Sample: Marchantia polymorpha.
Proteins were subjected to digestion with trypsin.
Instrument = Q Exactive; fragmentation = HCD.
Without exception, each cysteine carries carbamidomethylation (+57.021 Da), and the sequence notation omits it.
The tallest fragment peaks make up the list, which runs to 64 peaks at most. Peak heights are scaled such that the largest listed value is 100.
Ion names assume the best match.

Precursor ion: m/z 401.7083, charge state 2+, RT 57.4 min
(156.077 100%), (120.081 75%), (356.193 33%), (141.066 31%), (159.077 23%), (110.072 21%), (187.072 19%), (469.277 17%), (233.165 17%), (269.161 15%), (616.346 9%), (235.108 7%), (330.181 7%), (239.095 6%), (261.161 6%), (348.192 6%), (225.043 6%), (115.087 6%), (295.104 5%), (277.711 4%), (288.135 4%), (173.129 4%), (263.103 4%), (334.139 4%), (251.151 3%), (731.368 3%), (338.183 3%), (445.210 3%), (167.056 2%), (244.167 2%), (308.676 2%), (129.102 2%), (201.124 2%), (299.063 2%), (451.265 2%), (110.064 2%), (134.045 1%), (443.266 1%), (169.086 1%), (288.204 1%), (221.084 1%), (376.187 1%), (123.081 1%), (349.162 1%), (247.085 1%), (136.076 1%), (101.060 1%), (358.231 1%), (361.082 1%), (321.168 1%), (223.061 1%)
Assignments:
| m/z | ion |
|---|---|
| 156.077 | y1 +H |
| 269.161 | y2 +L |
| 356.193 | y3 +S |
| 469.277 | y4 +I |
| 616.346 | y5 +F |
| 308.676 | y5^2+ |
| 731.368 | y6 +D |
| 187.072 | b2 +AD |
| 334.139 | b3 +F |
| 251.151 | y2-H2O |
| 338.183 | y3-H2O |
| 451.265 | y4-H2O |
| 159.077 | a2 |
| 173.129 | int. IS-CO |
| 201.124 | int. IS |
| 233.165 | int. FI-CO |
| 235.108 | int. DF-CO |
| 261.161 | int. FI |
| 263.103 | int. DF |
| 330.181 | int. FIS-H2O |
| 348.192 | int. FIS |
| 376.187 | int. DFI |
| 110.072 | H immonium |
| 120.081 | F immonium |
Candidates, best first:
  ADFISLH (0.99)
Chemical formula: C37H55N9O11 | Precursor mass error: -0.1 ppm | Share of listed intensity explained: 81% | Protein match: D-3-phosphoglycerate dehydrogenase (AXG93_1333s1150, A0A176WQX5) | Organism: Marchantia polymorpha | Measured neutral mass: 801.402 Da | Termini: one end was not made by the enzyme